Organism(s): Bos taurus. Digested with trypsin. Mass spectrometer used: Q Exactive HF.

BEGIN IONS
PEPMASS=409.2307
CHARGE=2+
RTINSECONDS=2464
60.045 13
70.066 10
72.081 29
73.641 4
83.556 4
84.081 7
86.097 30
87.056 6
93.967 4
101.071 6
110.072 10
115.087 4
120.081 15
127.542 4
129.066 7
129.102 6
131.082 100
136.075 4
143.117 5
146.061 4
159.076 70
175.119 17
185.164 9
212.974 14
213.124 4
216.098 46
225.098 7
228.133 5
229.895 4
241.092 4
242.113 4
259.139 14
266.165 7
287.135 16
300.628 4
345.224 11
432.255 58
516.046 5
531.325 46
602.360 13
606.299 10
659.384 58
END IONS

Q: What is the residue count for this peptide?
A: Length: 9 residues.

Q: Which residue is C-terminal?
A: R (arginine).

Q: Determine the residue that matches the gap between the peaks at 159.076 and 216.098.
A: Peak-to-peak difference 57.022; matches glycine (G), residue mass 57.021.

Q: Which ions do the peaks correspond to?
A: y1 at 175.119, y3 at 345.224, y4 at 432.255, y5 at 531.325, y5 2+ at 266.165, y6 at 602.360, y7 at 659.384, b2 at 159.076, b3 at 216.098, b4 at 287.135, a1 at 60.045, a2 at 131.082, a4 at 259.139, internal AG-CO at 101.071, internal AG at 129.066, internal GAV at 228.133, V immonium at 72.081

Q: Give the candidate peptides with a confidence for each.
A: SAGAVSAVR
How sure: 0.99

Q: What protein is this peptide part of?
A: Isoaspartyl peptidase/L-asparaginase (ASRGL1, Q32LE5), residues 88 to 96.

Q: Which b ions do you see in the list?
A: b2, b3 and b4.

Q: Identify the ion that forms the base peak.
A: m/z 131.082 represents a2, namely the first 2 residues (SA), charge 1+, minus CO.